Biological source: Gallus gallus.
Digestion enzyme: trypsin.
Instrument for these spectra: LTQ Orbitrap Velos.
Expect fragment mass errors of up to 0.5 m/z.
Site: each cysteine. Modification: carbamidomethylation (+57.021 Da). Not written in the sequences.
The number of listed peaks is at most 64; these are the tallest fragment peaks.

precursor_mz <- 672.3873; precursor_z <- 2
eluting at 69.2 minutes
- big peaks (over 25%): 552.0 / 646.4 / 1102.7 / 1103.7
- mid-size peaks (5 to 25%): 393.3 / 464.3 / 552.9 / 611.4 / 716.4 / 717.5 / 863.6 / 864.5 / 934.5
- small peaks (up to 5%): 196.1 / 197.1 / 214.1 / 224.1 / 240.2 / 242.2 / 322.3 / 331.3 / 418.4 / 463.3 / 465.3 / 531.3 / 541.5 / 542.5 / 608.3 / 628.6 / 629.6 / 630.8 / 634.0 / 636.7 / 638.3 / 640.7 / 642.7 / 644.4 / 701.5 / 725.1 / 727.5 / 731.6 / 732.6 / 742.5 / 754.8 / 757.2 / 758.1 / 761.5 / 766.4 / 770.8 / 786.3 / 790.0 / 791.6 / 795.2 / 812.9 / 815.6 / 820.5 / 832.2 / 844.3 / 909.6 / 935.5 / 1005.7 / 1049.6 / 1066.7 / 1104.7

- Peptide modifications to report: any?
  No, none.

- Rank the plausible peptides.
  QLPAAFGQLSALK (confident)

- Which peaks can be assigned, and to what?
  224.1 is b2-H2O, 322.3 is b3-NH3, 393.3 is b4-NH3, 418.4 is y4, 464.3 is b5-NH3, 465.3 is b5-NH3 iso1, 552.0 is y11++, 611.4 is b6-NH3, 628.6 is b6, 716.4 is y7, 717.5 is y7 iso1, 863.6 is y8, 864.5 is y8 iso1, 909.6 is b9-NH3, 934.5 is y9, 935.5 is y9 iso1, 1005.7 is y10, 1102.7 is y11, 1103.7 is y11 iso1

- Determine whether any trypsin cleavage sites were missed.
  Zero missed sites.

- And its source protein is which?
  Leucine rich repeat containing 57 (LRRC57, A0A8V0ZA54), residues 135 to 147.

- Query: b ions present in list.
  b6.

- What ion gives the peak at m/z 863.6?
  Ion y8 is the peak at m/z 863.6: the last 8 residues (FGQLSALK), charge 1+.